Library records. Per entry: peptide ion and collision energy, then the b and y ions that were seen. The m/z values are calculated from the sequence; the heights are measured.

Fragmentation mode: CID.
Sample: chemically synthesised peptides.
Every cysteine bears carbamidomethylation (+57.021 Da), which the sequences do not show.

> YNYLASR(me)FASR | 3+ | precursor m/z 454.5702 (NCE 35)
262.151; 20 y2,
278.114; 260 b2,
325.690; 20 y5^2+,
333.188; 20 y3,
369.206; 110 y6^2+,
404.725; 519 y7^2+,
441.177; 90 b3,
441.727; 70 b7^2+,
461.267; 250 y8^2+,
480.257; 50 y4,
542.799; 999 y9^2+,
550.780; 30 b9^2+,
554.261; 20 b4,
599.820; 250 y10^2+

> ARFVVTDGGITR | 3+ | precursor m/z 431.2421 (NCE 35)
175.119; 50 y1,
195.129; 70 y3^2+,
223.640; 100 y4^2+,
228.146; 30 b2,
237.645; 30 b4^2+,
252.150; 160 y5^2+,
276.167; 999 y2,
287.179; 420 b5^2+,
309.664; 400 y6^2+,
337.703; 689 b6^2+,
360.188; 829 y7^2+,
375.214; 50 b3,
389.251; 380 y3,
395.216; 629 b7^2+,
409.722; 250 y8^2+,
423.727; 170 b8^2+,
446.272; 519 y4,
452.238; 320 b9^2+,
459.256; 30 y9^2+,
474.282; 420 b4,
503.294; 679 y5,
508.780; 519 b10^2+,
532.790; 70 y10^2+,
559.304; 120 b11^2+,
573.351; 819 b5,
610.841; 60 y11^2+,
618.321; 370 y6,
674.398; 270 b6,
719.368; 220 y7,
789.425; 80 b7,
846.447; 20 b8,
903.468; 30 b9

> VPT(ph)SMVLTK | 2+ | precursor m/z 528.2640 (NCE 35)
197.128; 40 b2,
248.160; 30 y2,
361.245; 40 y3,
378.142; 40 b3,
430.203; 60 y7^2+,
460.313; 20 y4,
465.174; 30 b4,
478.730; 999 y8^2+,
591.353; 20 y5,
596.215; 10 b5,
678.385; 80 y6,
695.283; 20 b6,
808.367; 10 b7,
859.399; 40 y7,
909.415; 10 b8,
956.452; 20 y8

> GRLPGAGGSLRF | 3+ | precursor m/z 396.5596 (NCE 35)
166.086; 298 y1,
241.148; 30 b5^2+,
261.655; 104 y4^2+,
276.666; 999 b6^2+,
290.166; 253 y5^2+,
305.177; 641 b7^2+,
318.677; 403 y6^2+,
322.187; 164 y2,
327.214; 30 b3,
333.688; 477 b8^2+,
354.195; 104 y7^2+,
377.204; 552 b9^2+,
382.706; 134 y8^2+,
431.233; 30 y9^2+,
433.746; 119 b10^2+,
435.271; 373 y3,
481.288; 149 b5,
511.796; 447 b11^2+,
522.303; 209 y4,
552.325; 701 b6,
565.825; 45 y11^2+,
579.325; 253 y5,
609.347; 179 b7,
636.346; 179 y6,
666.368; 45 b8

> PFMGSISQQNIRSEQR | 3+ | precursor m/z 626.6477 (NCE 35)
245.128; 90 b2,
303.178; 50 y2,
376.169; 30 b3,
515.773; 10 y8^2+,
520.222; 20 b5,
579.802; 30 y9^2+,
680.346; 90 b12^2+,
723.862; 90 b13^2+,
751.887; 509 y13^2+,
788.437; 50 y6,
817.407; 999 y14^2+,
890.942; 220 y15^2+

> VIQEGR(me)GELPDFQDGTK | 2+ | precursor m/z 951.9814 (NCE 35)
305.182; 170 y3,
341.218; 20 b3,
420.209; 70 y4,
470.261; 40 b4,
527.282; 20 b5,
548.267; 60 y5,
604.817; 10 b11^2+,
678.351; 20 b12^2+,
688.844; 20 y12^2+,
695.336; 659 y6,
697.399; 40 b6,
717.355; 170 y13^2+,
742.381; 10 b13^2+,
754.421; 30 b7,
781.876; 40 y14^2+,
810.363; 30 y7,
828.405; 20 b15^2+,
845.905; 100 y15^2+,
878.929; 70 b16^2+,
883.463; 420 b8,
902.447; 40 y16^2+,
907.416; 589 y8,
996.547; 759 b9,
1020.500; 180 y9,
1093.600; 20 b10,
1149.542; 20 y10,
1206.564; 90 y11,
1208.627; 999 b11,
1355.695; 160 b12,
1433.702; 30 y13,
1483.754; 150 b13,
1562.745; 10 y14,
1598.781; 629 b14,
1655.802; 30 b15,
1756.850; 40 b16

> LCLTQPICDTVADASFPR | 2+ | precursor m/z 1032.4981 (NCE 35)
387.206; 30 b3,
419.240; 40 y3,
488.254; 30 b4,
506.272; 70 y4,
577.309; 100 y5,
616.312; 120 b5,
692.336; 90 y6,
724.846; 20 y13^2+,
763.373; 130 y7,
788.875; 40 y14^2+,
826.449; 40 b7,
839.399; 20 y15^2+,
862.442; 40 y8,
895.941; 40 y16^2+,
963.489; 50 y9,
975.956; 10 y17^2+,
986.480; 30 b8,
1078.516; 60 y10,
1101.507; 20 b9,
1202.554; 10 b10,
1238.547; 140 y11,
1301.623; 40 b11,
1351.631; 40 y12,
1372.660; 30 b12,
1448.684; 999 y13,
1487.687; 50 b13,
1558.724; 30 b14,
1576.742; 50 y14,
1645.756; 20 b15,
1677.790; 50 y15,
1790.874; 20 y16,
1792.824; 40 b16

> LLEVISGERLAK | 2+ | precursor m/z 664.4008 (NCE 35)
218.150; 20 y2,
227.175; 150 b2,
331.234; 30 y3,
356.218; 250 b3,
380.719; 20 y7^2+,
437.261; 60 y8^2+,
455.286; 240 b4,
486.795; 90 y9^2+,
487.335; 200 y4,
499.287; 140 b9^2+,
551.317; 430 y10^2+,
555.830; 40 b10^2+,
568.370; 90 b5,
591.348; 40 b11^2+,
607.859; 280 y11^2+,
616.378; 90 y5,
655.403; 240 b6,
673.399; 310 y6,
712.424; 30 b7,
760.431; 999 y7,
841.467; 50 b8,
873.515; 729 y8,
972.584; 280 y9,
997.568; 80 b9,
1101.626; 240 y10,
1110.652; 100 b10,
1181.689; 240 b11